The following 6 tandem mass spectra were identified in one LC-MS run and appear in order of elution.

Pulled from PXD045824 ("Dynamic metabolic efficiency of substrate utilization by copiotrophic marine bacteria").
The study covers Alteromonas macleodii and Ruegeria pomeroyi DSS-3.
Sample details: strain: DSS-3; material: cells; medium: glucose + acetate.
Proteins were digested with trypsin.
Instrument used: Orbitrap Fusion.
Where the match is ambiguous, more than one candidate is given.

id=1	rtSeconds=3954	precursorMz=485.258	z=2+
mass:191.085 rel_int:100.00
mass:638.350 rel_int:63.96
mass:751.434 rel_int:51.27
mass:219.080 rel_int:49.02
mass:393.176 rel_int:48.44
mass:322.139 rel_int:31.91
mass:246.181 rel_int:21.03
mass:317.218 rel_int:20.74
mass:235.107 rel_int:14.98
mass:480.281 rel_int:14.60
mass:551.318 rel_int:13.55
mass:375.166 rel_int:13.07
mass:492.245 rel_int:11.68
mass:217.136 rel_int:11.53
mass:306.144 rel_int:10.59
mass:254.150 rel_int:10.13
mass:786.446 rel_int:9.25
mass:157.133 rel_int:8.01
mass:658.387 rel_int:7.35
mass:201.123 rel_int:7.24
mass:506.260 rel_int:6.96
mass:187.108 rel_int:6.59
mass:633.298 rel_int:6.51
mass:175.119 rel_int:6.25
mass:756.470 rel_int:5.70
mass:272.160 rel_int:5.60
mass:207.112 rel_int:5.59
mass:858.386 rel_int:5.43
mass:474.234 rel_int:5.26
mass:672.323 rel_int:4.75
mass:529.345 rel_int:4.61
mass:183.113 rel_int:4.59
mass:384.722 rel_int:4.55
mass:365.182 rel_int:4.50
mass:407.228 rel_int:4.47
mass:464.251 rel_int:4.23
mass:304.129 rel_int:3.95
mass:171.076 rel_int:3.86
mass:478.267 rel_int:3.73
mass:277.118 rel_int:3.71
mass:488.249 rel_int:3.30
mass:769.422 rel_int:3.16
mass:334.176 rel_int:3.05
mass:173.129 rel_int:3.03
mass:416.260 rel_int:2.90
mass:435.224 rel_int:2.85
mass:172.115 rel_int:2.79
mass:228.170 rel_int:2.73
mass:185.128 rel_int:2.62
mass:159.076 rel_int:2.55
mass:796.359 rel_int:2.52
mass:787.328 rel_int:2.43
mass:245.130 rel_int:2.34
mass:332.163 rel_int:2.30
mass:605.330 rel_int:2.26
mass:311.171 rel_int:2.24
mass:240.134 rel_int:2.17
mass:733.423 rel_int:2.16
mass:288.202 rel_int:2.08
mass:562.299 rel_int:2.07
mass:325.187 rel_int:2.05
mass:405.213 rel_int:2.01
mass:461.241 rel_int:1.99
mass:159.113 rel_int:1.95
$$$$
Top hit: SMISAYAVK, firm, 99%
Ion assignments: 159.076 (int SA), 173.129 (int IS-CO), 183.113 (int IS-H2O), 191.085 (a2), 201.123 (int IS), 207.112 (int AY-CO), 217.136 (int MI-CO), 219.080 (b2), 228.170 (y2-H2O), 235.107 (int AY), 245.130 (int MI), 246.181 (y2), 254.150 (int ISA-H2O), 272.160 (int ISA), 304.129 (int SAY-H2O), 306.144 (int AYA), 317.218 (y3), 322.139 (int SAY), 332.163 (b3), 334.176 (int YAV), 393.176 (int SAYA), 405.213 (int AYAV), 435.224 (int ISAY), 480.281 (y4), 551.318 (y5), 638.350 (y6), 733.423 (y7-H2O), 751.434 (y7)

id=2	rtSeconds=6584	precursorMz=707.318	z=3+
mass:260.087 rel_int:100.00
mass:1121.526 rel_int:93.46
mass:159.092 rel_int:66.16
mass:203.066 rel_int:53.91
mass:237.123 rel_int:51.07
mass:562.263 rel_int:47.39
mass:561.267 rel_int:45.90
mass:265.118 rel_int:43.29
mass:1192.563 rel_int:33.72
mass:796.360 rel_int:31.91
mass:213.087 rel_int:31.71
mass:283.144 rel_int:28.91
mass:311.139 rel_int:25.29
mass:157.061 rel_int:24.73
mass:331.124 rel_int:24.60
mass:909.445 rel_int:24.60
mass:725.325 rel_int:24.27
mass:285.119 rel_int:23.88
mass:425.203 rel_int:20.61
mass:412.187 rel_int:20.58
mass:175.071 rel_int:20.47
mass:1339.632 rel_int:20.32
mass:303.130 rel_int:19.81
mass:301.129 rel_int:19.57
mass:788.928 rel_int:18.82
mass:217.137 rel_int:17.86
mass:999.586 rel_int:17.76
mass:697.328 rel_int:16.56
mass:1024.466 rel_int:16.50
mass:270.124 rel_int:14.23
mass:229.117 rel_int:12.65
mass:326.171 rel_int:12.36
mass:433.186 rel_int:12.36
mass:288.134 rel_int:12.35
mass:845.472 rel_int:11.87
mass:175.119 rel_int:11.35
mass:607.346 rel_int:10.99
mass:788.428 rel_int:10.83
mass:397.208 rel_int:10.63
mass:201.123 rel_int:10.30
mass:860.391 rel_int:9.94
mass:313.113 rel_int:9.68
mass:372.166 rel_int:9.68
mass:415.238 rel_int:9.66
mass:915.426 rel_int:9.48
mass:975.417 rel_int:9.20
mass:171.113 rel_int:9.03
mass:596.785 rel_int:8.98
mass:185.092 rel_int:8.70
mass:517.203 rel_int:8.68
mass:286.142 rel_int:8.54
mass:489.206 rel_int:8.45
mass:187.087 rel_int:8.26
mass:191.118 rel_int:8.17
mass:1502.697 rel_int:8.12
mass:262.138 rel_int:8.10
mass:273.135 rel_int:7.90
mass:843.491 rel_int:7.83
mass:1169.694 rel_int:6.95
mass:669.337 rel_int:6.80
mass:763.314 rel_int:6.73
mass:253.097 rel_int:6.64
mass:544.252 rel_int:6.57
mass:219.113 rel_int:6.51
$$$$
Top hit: SDGAWTYFAPDIAYHYDK, firm, 99%
Ion assignments: 159.092 (W immonium), 175.071 (a2), 185.092 (int PD-CO), 191.118 (int FA-CO), 201.123 (int DI-CO), 203.066 (b2), 213.087 (int PD), 219.113 (int FA), 229.117 (int DI), 237.123 (int TY-CO), 260.087 (b3), 262.138 (y2), 265.118 (int TY), 270.124 (int WT-H2O), 273.135 (int YH-CO), 283.144 (int YF-CO), 288.134 (int WT), 301.129 (int YH), 303.130 (a4), 311.139 (int YF), 313.113 (b4-H2O), 326.171 (int PDI), 331.124 (b4), 372.166 (int AYH), 397.208 (int APDI), 412.187 (int TYF), 425.203 (y3), 489.206 (a5), 517.203 (b5), 544.252 (y4-H2O), 561.267 (y9 2+), 562.263 (y4), 596.785 (y10 2+), 697.328 (int PDIAYH), 725.325 (y5), 796.360 (y6), 909.445 (y7), 1024.466 (y8), 1121.526 (y9), 1192.563 (y10), 1339.632 (y11), 1502.697 (y12)

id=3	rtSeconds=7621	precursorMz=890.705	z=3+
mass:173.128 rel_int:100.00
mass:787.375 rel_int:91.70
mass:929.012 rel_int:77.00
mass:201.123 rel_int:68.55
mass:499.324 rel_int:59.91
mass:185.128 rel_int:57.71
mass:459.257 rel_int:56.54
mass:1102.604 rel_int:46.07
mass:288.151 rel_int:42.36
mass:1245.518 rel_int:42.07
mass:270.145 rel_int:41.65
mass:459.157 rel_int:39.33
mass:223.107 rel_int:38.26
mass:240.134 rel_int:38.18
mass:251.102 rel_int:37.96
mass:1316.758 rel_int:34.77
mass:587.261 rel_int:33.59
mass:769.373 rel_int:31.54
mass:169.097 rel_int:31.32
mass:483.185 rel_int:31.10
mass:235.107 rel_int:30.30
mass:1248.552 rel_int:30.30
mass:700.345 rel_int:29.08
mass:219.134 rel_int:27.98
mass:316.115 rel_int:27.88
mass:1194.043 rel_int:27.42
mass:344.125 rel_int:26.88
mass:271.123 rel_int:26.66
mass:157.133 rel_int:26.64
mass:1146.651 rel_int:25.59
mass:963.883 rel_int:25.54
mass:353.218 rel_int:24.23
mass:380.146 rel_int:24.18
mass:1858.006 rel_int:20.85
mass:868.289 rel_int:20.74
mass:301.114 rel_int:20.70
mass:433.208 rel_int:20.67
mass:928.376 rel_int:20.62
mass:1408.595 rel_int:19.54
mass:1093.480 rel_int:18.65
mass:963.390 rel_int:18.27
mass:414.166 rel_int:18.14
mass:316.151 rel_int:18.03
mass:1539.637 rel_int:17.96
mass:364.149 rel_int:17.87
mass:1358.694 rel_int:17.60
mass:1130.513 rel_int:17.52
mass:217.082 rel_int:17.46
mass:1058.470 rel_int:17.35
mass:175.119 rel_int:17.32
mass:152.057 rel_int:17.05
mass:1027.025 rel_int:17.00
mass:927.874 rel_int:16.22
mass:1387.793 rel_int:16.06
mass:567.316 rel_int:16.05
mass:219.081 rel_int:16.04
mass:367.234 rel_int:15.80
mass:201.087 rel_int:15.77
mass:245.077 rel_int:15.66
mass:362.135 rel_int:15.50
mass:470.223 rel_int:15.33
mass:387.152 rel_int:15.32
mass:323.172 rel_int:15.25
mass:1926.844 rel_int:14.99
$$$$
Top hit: MRPSDLSPMDDYMDEAAYTDFIS, firm, 99%
Ion assignments: 201.123 (y2-H2O), 219.134 (y2), 271.123 (b2-NH3), 288.151 (b2), 316.115 (int DEA), 316.151 (int SDL), 344.125 (int PMD), 362.135 (int YTD-H2O), 364.149 (int TDF), 380.146 (int YTD), 387.152 (int DEAA), 459.157 (int PMDD), 587.261 (b5), 700.345 (b6), 769.373 (b7-H2O), 787.375 (b7), 927.874 (b16 2+), 928.376 (b16 2+ isotope), 963.390 (b17 2+), 1130.513 (b10), 1245.518 (b11), 1408.595 (b12), 1539.637 (b13)
Probably mixed in: SISYYSIPAATEAGLGDFSKLPAALK [z=3] - 499.324 (y5), 1146.651 (y11), 1316.758 (y13), 1387.793 (y14)

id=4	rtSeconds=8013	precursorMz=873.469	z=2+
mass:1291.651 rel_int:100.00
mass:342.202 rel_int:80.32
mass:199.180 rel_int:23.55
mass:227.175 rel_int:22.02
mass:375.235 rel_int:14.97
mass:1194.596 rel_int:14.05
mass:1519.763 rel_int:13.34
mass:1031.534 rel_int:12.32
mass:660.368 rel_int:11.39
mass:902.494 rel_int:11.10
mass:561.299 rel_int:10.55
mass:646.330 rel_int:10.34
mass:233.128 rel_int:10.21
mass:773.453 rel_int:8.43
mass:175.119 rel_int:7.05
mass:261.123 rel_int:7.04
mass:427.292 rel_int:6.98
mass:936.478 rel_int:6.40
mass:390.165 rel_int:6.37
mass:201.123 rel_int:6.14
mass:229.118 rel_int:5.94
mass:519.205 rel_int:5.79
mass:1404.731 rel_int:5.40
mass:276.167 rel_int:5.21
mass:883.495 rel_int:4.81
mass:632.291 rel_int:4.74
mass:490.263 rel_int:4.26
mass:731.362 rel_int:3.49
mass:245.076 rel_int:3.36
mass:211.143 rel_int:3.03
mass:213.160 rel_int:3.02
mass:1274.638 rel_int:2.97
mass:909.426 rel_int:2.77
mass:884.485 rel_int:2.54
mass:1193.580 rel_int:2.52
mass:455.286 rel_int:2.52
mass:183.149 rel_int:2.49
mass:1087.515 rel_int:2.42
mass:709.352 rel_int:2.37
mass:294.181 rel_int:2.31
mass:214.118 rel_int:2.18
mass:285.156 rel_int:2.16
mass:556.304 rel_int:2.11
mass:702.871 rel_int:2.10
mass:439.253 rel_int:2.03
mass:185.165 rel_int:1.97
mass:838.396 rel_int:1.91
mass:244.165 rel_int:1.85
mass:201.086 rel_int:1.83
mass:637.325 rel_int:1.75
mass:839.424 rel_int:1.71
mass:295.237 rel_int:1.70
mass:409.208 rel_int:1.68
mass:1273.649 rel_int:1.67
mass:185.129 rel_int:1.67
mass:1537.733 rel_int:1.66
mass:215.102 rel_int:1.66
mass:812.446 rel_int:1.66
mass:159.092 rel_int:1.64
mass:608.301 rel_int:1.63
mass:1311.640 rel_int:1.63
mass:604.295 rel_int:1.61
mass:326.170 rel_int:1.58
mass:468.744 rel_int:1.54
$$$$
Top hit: ILDLPYEELVADVTR, firm, 99%
Ion assignments: 175.119 (y1), 183.149 (int LP-CO), 199.180 (a2), 201.123 (int VT), 211.143 (int LP), 215.102 (int DV), 227.175 (b2), 229.118 (int LD), 233.128 (int PY-CO), 261.123 (int PY), 276.167 (y2), 326.170 (int DLP), 342.202 (b3), 375.235 (y3), 390.165 (int PYE), 427.292 (a4), 439.253 (int LDLP), 455.286 (b4), 490.263 (y4), 519.205 (int PYEE), 561.299 (y5), 632.291 (int PYEEL), 637.325 (y11-H2O 2+), 646.330 (y11 2+), 660.368 (y6), 702.871 (y12 2+), 731.362 (int PYEELV), 773.453 (y7), 884.485 (y8-H2O), 902.494 (y8), 1031.534 (y9), 1194.596 (y10), 1273.649 (y11-H2O), 1291.651 (y11), 1404.731 (y12), 1519.763 (y13)
Probably mixed in: LVVKADDAAIDEALGNLAETAQDFK [z=3] - 213.160 (b2), 294.181 (y2), 409.208 (y3), 608.301 (y5), 709.352 (y6), 812.446 (b8), 838.396 (y7), 909.426 (y8), 1193.580 (y11)

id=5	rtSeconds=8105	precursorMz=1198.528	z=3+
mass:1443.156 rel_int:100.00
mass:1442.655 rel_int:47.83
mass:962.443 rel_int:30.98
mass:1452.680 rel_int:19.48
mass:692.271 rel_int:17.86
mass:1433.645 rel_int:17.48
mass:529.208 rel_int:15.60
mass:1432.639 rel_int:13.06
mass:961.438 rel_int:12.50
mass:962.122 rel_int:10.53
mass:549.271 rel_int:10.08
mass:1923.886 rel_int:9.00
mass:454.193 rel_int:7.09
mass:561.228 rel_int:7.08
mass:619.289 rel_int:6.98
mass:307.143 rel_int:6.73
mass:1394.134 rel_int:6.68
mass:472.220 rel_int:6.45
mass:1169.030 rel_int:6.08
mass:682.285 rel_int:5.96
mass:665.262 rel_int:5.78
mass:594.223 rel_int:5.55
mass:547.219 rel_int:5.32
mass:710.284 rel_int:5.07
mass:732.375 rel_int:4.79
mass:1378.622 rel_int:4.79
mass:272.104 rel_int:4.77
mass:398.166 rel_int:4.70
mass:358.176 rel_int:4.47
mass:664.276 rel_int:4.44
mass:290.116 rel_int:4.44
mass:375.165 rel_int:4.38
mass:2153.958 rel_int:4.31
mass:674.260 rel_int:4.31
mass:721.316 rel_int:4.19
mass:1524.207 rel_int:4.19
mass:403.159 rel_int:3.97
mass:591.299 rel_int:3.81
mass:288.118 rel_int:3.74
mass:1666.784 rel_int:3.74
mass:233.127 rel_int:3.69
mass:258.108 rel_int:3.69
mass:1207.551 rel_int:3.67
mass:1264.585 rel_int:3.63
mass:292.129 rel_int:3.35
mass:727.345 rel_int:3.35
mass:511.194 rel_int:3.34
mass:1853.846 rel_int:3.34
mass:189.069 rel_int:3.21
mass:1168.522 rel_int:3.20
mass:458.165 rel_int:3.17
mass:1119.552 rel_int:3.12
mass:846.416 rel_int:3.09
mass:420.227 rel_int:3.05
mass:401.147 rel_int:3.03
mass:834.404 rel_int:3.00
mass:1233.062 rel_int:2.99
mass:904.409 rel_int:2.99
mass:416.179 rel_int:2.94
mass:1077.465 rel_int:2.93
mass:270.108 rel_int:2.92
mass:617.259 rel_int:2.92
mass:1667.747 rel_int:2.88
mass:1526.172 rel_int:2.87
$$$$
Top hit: MGTEGAYPPYNFINDAGEVDGFERELGDELC(cam)K, good, 90%
Ion assignments: 189.069 (b2), 258.108 (int EGA), 270.108 (int GTE-H2O), 272.104 (b3-H2O), 288.118 (int GTE), 290.116 (b3), 292.129 (int GAY), 307.143 (y2), 358.176 (int YPP), 375.165 (int PYN), 401.147 (b4-H2O), 420.227 (y3), 458.165 (b5-H2O), 472.220 (int PPYN), 529.208 (b6-H2O), 547.219 (b6), 549.271 (y4), 619.289 (int PPYNF), 682.285 (a7), 692.271 (b7-H2O), 710.284 (b7), 721.316 (y6), 732.375 (int PPYNFI), 834.404 (y7), 962.443 (y17 2+), 1119.552 (y9), 1378.622 (y11-NH3), 1394.134 (y24 2+), 1433.645 (y25-H2O 2+), 1442.655 (y25 2+), 1443.156 (y25 2+ isotope), 1452.680 (y12), 1524.207 (y26 2+), 1666.784 (y14), 1923.886 (y17)

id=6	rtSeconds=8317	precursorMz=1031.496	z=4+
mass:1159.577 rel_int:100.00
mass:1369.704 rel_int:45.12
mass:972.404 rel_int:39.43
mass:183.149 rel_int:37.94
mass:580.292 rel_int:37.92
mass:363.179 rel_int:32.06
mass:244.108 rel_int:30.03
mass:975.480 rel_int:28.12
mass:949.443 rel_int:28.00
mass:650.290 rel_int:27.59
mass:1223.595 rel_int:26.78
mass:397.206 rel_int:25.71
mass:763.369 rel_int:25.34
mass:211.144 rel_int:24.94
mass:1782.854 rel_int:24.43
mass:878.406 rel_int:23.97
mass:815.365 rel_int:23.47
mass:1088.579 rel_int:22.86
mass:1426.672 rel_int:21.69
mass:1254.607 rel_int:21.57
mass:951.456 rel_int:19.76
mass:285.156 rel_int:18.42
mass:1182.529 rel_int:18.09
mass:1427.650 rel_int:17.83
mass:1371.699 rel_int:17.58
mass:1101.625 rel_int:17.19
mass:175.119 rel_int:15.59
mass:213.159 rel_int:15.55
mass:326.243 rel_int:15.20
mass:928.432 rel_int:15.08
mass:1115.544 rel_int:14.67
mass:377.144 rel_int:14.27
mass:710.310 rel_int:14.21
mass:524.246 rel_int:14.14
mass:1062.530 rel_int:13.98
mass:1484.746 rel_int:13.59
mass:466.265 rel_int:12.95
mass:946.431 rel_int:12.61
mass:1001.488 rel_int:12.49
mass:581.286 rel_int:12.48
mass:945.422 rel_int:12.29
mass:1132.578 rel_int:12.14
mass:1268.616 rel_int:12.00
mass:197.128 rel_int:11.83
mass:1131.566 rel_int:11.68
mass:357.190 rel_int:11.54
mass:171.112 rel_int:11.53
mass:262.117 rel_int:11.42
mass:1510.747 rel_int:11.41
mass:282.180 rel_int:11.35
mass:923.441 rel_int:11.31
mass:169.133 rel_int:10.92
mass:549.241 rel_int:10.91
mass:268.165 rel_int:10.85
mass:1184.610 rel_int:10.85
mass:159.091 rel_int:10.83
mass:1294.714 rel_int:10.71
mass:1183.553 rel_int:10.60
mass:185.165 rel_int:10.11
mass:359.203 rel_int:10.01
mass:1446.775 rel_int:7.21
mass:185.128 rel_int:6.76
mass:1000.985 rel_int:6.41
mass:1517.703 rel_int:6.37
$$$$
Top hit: WGIPVDAVKWENGC(cam)AVPSGPNAGEFDPLPLADITADMGR, good, 90%
Ion assignments: 159.091 (W immonium), 175.119 (y1), 244.108 (b2), 268.165 (int GIP), 282.180 (int PLA), 357.190 (b3), 363.179 (y3), 397.206 (int PLAD), 524.246 (int PSGPNA), 549.241 (y5), 580.292 (y11 2+), 650.290 (y6), 763.369 (y7), 878.406 (y8), 949.443 (y9), 975.480 (b18-NH3 2+), 1062.530 (y10), 1159.577 (y11), 1369.704 (y13), 1484.746 (y14), 1782.854 (b16)